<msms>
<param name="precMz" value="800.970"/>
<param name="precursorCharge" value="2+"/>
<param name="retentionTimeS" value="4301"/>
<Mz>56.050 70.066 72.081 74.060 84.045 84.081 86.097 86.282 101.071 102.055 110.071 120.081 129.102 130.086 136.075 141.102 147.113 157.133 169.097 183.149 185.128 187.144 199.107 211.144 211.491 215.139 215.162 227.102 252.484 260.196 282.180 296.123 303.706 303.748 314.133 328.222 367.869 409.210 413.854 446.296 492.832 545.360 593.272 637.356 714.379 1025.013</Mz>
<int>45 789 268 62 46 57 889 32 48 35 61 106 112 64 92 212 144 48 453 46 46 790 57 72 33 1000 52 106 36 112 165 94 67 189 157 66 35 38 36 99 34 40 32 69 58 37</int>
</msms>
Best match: TILPALGNEFVSVIK
ID confidence: probable
Formula: C75H125N17O21; Intensity explained: 81%; Cleavages seen: 6 of 14; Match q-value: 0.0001; Neutral mass: 1599.925 Da
Fragment ions:
m/z 70.07: Imm-P
m/z 72.08: Imm-V
m/z 74.06: a1
m/z 84.05: Imm-E-H2O
m/z 84.08: Imm-K-NH3
m/z 86.10: Imm-L/I
m/z 102.06: Imm-E
m/z 120.08: Imm-F
m/z 129.10: y1-H2O
m/z 130.09: y1-NH3
m/z 141.10: int(PA-CO)
m/z 147.11: y1
m/z 157.13: int(AL-CO)
m/z 169.10: int(PA)
m/z 183.15: int(LP-CO)
m/z 185.13: int(AL)
m/z 187.14: a2
m/z 211.14: int(LP)
m/z 215.14: b2
m/z 260.20: y2
m/z 282.18: int(LPA)
m/z 328.22: b3
m/z 446.30: y4
m/z 545.36: y5
m/z 637.36: y12++

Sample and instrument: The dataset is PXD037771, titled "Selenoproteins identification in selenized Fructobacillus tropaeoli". Organism of origin: Fructobacillus tropaeoli. Protein digestion was performed with trypsin. Measured on Q Exactive HF (HCD).